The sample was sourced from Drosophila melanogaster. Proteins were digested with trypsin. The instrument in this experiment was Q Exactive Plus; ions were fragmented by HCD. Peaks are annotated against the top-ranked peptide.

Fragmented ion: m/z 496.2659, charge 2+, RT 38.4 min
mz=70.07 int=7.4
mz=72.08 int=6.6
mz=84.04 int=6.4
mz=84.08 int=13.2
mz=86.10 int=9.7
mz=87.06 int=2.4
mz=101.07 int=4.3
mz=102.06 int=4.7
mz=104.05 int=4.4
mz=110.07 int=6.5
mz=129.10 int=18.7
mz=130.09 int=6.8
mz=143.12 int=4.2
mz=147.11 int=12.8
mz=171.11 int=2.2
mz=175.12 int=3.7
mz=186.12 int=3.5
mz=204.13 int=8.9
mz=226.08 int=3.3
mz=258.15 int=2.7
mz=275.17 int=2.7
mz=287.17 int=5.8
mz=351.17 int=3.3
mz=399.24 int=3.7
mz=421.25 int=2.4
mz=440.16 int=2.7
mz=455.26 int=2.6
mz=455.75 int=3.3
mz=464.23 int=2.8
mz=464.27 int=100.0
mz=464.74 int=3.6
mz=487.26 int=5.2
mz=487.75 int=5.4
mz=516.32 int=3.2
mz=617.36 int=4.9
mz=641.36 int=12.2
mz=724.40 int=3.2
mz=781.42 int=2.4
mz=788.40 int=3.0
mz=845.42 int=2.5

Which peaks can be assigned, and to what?
84.04 = immonium E-H2O, 84.08 = immonium K-NH3, 86.10 = immonium L/I, 102.06 = immonium E, 104.05 = immonium M, 129.10 = y1-H2O, 130.09 = y1-NH3, 147.11 = y1, 186.12 = y2-H2O, 204.13 = y2, 287.17 = y3-CH4SO, 351.17 = y3, 399.24 = b3, 464.27 = parent-CH4SO++, 487.26 = parent-H2O++, 487.75 = parent-NH3++, 641.36 = b5, 724.40 = b6-CH4SO, 781.42 = b7-CH4SO, 788.40 = b6, 845.42 = b7

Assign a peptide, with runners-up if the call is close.
RIELEM(ox)GK (confidence 99%)

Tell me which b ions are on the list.
b3, b5, b6 and b7.